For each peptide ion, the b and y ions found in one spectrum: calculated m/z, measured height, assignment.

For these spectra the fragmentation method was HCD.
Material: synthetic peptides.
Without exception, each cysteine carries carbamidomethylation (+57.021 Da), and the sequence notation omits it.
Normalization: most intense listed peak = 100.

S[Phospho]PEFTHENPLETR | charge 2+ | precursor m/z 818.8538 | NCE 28
175.1190 5 y1
265.0584 4 b2
276.1666 25 y2
394.1010 8 b3
405.2092 4 y3
498.2489 13 y8^2
518.2933 1 y4
548.7727 9 y9^2
615.3461 21 y5
622.3069 46 y10^2
686.8282 19 y11^2
729.3890 25 y6
735.3546 100 y12^2
858.4316 24 y7
908.3186 3 b7
995.4905 28 y8
1022.3615 3 b8
1096.5382 27 y9
1243.6066 30 y10
1361.5409 2 b11
1372.6492 3 y11

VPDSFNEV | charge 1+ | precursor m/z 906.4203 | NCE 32
197.1284 43 b2
312.1554 47 b3
361.1718 17 y3
399.1874 76 b4
546.2559 30 b5
660.2988 68 b6
789.3414 99 b7
807.3519 100 y7

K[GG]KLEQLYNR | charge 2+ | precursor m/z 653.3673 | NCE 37
175.1190 33 y1
289.1619 7 y2
371.2401 14 b2
452.2252 11 y3
484.3242 4 b3
532.2984 9 y8^2
565.3093 12 y4
693.3679 31 y5
822.4105 46 y6
935.4945 100 y7
1063.5895 29 y8

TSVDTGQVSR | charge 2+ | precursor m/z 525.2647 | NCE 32
175.1190 4 y1
189.0870 38 b2
262.1510 9 y2
288.1554 2 b3
361.2194 8 y3
403.1823 6 b4
431.2249 2 y8^2
489.2780 5 y4
504.2300 2 b5
546.2994 32 y5
647.3471 48 y6
762.3741 100 y7
861.4424 47 y8
948.4745 8 y9

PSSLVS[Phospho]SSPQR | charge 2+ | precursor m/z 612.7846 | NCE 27
175.1190 100 y1
185.0921 32 b2
272.1241 31 b3
385.2082 41 b4
400.2303 10 y3
484.2766 35 b5
487.2623 20 y4
741.2927 21 y6
840.3611 38 y7
1040.4772 17 y9
1127.5093 27 y10

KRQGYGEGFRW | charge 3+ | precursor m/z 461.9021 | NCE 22
205.0972 6 y1
283.1477 5 y4^2
285.2033 3 b2
317.1770 34 b5^2
345.6877 12 b6^2
347.6690 5 y5^2
361.1983 8 y2
376.1797 5 y6^2
410.2090 54 b7^2
438.7198 8 b8^2
457.7114 6 y7^2
508.2667 12 y3
512.2540 5 b9^2
565.2881 100 y4
590.3045 28 b10^2
628.3020 28 y10^2
633.3467 12 b5
690.3682 6 b6
694.3307 20 y5
751.3522 55 y6

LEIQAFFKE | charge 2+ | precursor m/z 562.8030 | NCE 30
148.0604 6 y1
243.1339 100 b2
276.1554 22 y2
356.2180 8 b3
385.1976 2 y6^2
423.2238 18 y3
441.7396 9 y7^2
570.2922 17 y4
641.3293 37 y5
702.3821 3 b6
769.3879 26 y6
882.4720 58 y7
1011.5146 21 y8

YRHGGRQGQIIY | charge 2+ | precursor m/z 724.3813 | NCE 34
182.0812 8 y1
295.1652 10 y2
320.1717 34 b2
364.1910 10 b6^2
428.2202 5 b7^2
456.7310 31 b8^2
457.2306 14 b3
514.2521 2 b4
520.7603 20 b9^2
564.7991 14 y10^2
571.2736 1 b5
577.3023 24 b10^2
633.8444 26 b11^2
642.8496 100 y11^2
727.3747 4 b6
912.4547 1 b8
934.5105 5 y8
991.5320 20 y9
1128.5908 59 y10